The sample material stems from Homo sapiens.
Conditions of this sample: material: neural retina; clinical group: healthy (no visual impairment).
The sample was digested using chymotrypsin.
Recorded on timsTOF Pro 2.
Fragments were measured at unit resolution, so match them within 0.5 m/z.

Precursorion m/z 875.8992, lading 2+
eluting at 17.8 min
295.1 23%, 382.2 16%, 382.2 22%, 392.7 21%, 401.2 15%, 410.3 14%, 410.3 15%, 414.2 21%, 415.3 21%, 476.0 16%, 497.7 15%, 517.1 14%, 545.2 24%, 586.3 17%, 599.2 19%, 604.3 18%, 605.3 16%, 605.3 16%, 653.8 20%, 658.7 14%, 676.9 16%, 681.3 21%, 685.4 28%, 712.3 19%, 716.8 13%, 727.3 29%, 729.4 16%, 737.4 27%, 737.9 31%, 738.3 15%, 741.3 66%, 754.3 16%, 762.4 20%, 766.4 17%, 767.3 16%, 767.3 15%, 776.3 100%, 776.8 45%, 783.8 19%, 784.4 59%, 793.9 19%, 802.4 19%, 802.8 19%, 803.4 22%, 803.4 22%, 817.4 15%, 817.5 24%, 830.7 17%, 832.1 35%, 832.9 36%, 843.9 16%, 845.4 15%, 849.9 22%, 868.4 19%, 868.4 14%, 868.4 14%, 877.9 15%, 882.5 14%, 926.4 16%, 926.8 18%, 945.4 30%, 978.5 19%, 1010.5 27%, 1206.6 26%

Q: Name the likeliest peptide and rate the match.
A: RGPVSGTEPEPVYSM[+15.9949]E
Conf.: 0.99

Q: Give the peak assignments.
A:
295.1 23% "y2", 382.2 16% "unknown", 382.2 22% "y3", 392.7 21% "unknown", 401.2 15% "unknown", 410.3 14% "unknown", 410.3 15% "b4", 414.2 21% "unknown", 415.3 21% "unknown", 476.0 16% "unknown", 497.7 15% "unknown", 517.1 14% "unknown", 545.2 24% "y4", 586.3 17% "unknown", 599.2 19% "unknown", 604.3 18% "unknown", 605.3 16% "unknown", 605.3 16% "unknown", 653.8 20% "unknown", 658.7 14% "unknown", 676.9 16% "unknown", 681.3 21% "unknown", 685.4 28% "unknown", 712.3 19% "unknown", 716.8 13% "unknown", 727.3 29% "unknown", 729.4 16% "unknown", 737.4 27% "unknown", 737.9 31% "unknown", 738.3 15% "unknown", 741.3 66% "y6", 754.3 16% "unknown", 762.4 20% "unknown", 766.4 17% "b8-H2O", 767.3 16% "unknown", 767.3 15% "unknown", 776.3 100% "unknown", 776.8 45% "unknown", 783.8 19% "unknown", 784.4 59% "b8", 793.9 19% "unknown", 802.4 19% "unknown", 802.8 19% "unknown", 803.4 22% "unknown", 803.4 22% "unknown", 817.4 15% "unknown", 817.5 24% "unknown", 830.7 17% "unknown", 832.1 35% "unknown", 832.9 36% "unknown", 843.9 16% "unknown", 845.4 15% "unknown", 849.9 22% "unknown", 868.4 19% "unknown", 868.4 14% "unknown", 868.4 14% "unknown", 877.9 15% "unknown", 882.5 14% "unknown", 926.4 16% "unknown", 926.8 18% "unknown", 945.4 30% "unknown", 978.5 19% "unknown", 1010.5 27% "b10", 1206.6 26% "b12"

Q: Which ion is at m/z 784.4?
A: The signal at m/z 784.4 is annotated b8: the first 8 residues (RGPVSGTE), charge 1+.

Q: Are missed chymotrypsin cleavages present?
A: Missed after Y13; count 1.

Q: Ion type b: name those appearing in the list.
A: b4, b8, b10 and b12.

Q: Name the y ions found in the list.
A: y2, y3, y4 and y6.